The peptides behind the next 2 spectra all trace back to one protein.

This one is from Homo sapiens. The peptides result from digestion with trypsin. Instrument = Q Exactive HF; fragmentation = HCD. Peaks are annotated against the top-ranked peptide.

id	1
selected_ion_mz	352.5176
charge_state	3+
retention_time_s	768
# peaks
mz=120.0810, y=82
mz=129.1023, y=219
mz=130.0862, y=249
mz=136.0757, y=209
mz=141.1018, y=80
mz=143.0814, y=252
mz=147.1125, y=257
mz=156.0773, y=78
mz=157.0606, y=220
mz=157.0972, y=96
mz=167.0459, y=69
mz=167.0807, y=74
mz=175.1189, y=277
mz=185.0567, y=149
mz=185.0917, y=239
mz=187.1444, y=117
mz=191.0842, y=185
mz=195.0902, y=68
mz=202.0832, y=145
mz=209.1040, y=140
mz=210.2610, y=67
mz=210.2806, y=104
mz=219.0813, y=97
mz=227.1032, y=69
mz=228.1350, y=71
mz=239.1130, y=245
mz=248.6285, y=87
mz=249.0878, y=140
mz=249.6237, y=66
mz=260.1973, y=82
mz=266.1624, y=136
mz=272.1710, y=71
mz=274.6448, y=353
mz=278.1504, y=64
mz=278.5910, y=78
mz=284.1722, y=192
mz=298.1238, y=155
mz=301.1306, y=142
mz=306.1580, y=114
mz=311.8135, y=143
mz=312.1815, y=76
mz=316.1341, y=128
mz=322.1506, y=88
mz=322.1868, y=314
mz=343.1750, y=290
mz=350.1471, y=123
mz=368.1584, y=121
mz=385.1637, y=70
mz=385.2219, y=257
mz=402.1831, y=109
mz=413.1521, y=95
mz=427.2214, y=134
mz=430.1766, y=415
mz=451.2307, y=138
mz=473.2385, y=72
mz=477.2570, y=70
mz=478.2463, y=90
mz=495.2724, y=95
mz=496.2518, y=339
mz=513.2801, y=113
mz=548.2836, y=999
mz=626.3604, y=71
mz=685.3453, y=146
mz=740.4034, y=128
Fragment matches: y1 +K = 147.1125; y2 +H = 284.1722; y3 +T = 385.2219; y4 +Q = 513.2801; y5 +I = 626.3604; y6 +N = 740.4034; b2 +PS = 185.0917; b3 +M = 316.1341; b4 +N = 430.1766; y1-18 = 129.1023; y1-17 = 130.0862; y2-18 = 266.1624; y4-18 = 495.2724; y4-17 = 496.2518; y4-17^2 = 248.6285; y7-18^2 = 427.2214; b2-18 = 167.0807; b3-18 = 298.1238; b4-17 = 413.1521; a2 = 157.0972; a4 = 402.1831
ID: PSMNIQTHK
Certainty: 0.99

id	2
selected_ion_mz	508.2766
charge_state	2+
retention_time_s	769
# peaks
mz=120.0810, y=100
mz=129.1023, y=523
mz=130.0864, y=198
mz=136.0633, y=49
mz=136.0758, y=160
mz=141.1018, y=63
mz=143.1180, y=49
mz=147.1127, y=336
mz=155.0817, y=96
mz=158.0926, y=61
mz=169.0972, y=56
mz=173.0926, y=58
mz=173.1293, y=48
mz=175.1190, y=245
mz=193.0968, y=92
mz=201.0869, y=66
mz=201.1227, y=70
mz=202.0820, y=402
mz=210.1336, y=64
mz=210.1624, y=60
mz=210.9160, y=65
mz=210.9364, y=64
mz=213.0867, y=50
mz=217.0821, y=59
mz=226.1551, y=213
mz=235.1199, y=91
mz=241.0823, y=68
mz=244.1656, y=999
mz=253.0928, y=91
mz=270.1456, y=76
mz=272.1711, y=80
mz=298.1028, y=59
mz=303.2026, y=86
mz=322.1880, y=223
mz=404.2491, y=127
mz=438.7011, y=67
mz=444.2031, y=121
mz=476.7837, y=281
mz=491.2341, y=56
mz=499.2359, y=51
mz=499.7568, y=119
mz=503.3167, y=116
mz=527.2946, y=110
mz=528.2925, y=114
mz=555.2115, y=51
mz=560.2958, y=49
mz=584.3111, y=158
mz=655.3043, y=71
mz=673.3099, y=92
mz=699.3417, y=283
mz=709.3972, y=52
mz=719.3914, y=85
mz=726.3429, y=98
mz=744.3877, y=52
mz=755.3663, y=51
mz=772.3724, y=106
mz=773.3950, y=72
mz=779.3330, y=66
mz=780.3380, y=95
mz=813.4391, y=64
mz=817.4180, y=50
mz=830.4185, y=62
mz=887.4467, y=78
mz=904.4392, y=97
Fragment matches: y1 +K = 147.1127; y2 +P = 244.1656; y8 = 830.4185; y9 +G = 887.4467; b7 = 673.3099; b8 +V = 772.3724; y1-18 = 129.1023; y1-17 = 130.0864; y2-18 = 226.1551; b2-17 = 169.0972; b7-18 = 655.3043; b8-17 = 755.3663; a8 = 744.3877; precursor-17^2 = 499.7568
ID: KGDADVSVPK
Certainty: 0.99

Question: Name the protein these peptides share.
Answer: Neuroblast differentiation-associated protein AHNAK (AHNAK, Q09666).